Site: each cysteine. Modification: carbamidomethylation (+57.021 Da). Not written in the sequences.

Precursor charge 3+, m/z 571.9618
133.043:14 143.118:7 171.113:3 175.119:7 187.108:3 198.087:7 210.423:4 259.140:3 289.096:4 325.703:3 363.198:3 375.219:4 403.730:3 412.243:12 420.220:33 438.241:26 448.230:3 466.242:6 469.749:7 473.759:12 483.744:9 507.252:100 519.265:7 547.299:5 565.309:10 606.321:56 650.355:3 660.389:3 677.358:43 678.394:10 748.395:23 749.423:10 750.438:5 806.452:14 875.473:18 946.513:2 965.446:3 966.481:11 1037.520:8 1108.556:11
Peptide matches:
  VGAHTVIAGCAAVSGSTR	very strong
Elemental formula: C70H120N24O24S
Intensity explained: 79%
Backbone bonds with an ion: 12 of 17
Protein: UDP-3-O-acylglucosamine N-acyltransferase (lpxD, Q0KA26)
Organism: Cupriavidus necator
Observed mass: 1712.864 Da
Residues the ladder does not order: V1-T5, S16-T17
Assigned peaks: 175.119: y_1; 363.198: y_3; 420.220: y_4; 507.252: y_5; 606.321: y_6; 677.358: y_7; 748.395: y_8; 965.446: y_10; 466.242: b_5; 565.309: b_6; 678.394: b_7; 375.219: b_8 2+; 806.452: b_9; 403.730: b_9 2+; 966.481: b_10; 483.744: b_10 2+; 1037.520: b_11; 519.265: b_11 2+; 1108.556: b_12; 259.140: y_2-NH3; 448.230: b_5-H2O; 547.299: b_6-H2O; 660.389: b_7-H2O; 143.118: int. AV-CO; 171.113: int. AV; 187.108: int. VS; 289.096: int. AGC; 133.043: imm C(cam)

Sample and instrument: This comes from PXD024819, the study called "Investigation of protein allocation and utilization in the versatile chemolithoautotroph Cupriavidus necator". Taxonomy: Cupriavidus necator H16. Digestion protease: trypsin. Fragmentation by HCD; spectra measured on Q Exactive HF.